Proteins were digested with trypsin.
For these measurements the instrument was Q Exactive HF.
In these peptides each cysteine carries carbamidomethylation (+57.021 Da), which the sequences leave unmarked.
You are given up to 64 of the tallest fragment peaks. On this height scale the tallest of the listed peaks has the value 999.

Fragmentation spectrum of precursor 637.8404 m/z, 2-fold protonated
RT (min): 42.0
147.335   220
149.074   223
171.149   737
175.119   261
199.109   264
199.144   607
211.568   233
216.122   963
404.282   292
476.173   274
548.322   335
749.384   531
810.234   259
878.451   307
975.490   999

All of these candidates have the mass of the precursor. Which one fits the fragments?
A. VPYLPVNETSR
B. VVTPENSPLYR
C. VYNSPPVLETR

Result: B, VVTPENSPLYR.

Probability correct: 99%
Fragment assignments: 171.149: a(2); 175.119: y(1); 199.109: int(TP); 199.144: b(2); 548.322: y(4); 749.384: y(6); 878.451: y(7); 975.490: y(8)